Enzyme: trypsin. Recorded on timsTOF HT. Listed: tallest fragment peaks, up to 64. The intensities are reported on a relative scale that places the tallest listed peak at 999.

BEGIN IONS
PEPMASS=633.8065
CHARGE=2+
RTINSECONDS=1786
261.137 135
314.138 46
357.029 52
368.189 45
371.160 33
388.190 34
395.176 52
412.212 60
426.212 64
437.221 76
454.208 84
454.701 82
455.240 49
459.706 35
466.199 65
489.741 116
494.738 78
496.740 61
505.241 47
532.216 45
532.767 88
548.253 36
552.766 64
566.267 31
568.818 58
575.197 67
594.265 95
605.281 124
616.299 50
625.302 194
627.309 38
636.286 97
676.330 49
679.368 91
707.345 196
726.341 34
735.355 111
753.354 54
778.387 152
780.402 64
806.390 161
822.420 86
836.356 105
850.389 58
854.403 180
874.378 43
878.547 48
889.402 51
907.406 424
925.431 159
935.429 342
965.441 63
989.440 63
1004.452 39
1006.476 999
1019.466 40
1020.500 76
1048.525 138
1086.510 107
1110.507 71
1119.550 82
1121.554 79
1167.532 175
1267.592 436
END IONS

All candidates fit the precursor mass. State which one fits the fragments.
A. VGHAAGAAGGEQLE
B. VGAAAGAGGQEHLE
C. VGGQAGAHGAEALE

Final answer: C, VGGQAGAHGAEALE. In terms of matched b and y ions, the counts are 4 for A, 4 for B and 10 for C.

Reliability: confident
Peak labels: y10-H2O^2 at 454.208, b11-NH3^2 at 459.706, b12-H2O^2 at 494.738, p-NH3^2 at 625.302, y7 at 726.341, b9 at 735.355, b10 at 806.390, y9 at 854.403, y10 at 925.431, b11 at 935.429, b12-NH3 at 989.440, b12 at 1006.476, y12 at 1110.507, b13 at 1119.550, y13 at 1167.532